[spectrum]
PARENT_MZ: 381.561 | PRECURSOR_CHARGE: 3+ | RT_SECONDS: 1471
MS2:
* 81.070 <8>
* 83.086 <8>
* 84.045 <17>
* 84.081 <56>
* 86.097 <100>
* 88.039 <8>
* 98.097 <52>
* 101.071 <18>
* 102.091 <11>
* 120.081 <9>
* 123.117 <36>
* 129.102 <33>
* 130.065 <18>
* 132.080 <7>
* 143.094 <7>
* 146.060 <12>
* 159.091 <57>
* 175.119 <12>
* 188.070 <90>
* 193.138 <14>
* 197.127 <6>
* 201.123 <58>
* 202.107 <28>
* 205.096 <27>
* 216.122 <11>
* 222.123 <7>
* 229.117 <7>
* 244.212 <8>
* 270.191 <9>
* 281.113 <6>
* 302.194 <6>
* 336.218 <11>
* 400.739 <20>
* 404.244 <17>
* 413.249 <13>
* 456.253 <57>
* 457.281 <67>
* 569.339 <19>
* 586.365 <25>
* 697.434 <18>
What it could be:
1. RLADLKQLW (prob. 99%)
Modified residues: none; Elemental formula: C53H87N15O13; Monoisotopic mass: 1141.6608 Da; Matched intensity: 42%; Bonds covered: 6 of 8; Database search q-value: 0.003; Protein match: Spectrin beta chain, non-erythrocytic 1 (SPTBN1, Q01082); Location: 1566-1574; Observed mass: 1141.661 Da
Interpreted peaks: 84.045 = immonium Q-NH3, 84.081 = immonium K-NH3, 86.097 = immonium L/I, 88.039 = immonium D, 101.071 = immonium Q, 159.091 = immonium W, 205.096 = y1, 270.191 = b2, 404.244 = b7-H2O++, 413.249 = b7++, 456.253 = b4, 569.339 = b5, 697.434 = b6

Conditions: Derived from Homo sapiens. Immunopeptidomes of renal cell carcinoma tumours from 13 patients were profiled to find tumour-specific HLA class I ligands and neoantigens. Patient exome sequencing gave personalised protein databases. Peptides were identified by database search and de novo sequencing, and each tumour's peptides were fractionated and run as a fraction series. Experimental condition: material: kidney tumour tissue; clinical group: renal cell carcinoma; extract: HLA class I immunopeptides (W6/32 immunoprecipitation); fraction: 6. Protease treatment was omitted before the peptides were measured. The spectra were recorded on Q Exactive HF.